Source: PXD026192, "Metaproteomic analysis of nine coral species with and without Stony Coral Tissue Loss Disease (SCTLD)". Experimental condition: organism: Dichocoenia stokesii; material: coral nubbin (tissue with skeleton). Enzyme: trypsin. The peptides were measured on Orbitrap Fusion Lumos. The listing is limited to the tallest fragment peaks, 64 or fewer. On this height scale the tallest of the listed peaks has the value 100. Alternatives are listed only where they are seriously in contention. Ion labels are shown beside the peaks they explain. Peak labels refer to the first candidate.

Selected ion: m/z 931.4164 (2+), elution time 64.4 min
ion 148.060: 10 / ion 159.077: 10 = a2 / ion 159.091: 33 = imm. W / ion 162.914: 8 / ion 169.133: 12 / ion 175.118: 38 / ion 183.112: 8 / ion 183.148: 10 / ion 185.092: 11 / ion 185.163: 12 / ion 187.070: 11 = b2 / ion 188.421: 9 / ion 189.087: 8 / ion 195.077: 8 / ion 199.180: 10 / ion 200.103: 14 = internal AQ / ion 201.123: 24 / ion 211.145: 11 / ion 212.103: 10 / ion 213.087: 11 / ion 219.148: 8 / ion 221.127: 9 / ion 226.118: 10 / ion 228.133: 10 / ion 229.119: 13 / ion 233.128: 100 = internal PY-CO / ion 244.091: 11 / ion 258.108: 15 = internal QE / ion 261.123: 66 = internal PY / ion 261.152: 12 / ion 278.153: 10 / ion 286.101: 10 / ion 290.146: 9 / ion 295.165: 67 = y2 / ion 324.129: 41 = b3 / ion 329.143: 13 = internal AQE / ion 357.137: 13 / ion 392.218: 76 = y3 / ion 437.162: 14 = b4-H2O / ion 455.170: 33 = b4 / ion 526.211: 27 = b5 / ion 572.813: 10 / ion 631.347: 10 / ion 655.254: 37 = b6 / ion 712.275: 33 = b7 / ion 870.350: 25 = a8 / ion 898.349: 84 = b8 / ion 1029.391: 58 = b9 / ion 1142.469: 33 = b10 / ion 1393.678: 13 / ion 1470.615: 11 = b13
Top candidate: DAHMAEGWMIAQEPYL
Assignment confidence: near certain, 99%
Monoisotopic mass: 1860.8175 Da; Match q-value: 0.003; Peptide ends: one end was not made by the enzyme; Residues whose order the peaks leave open: D1-A2, A11-E13, Y15-L16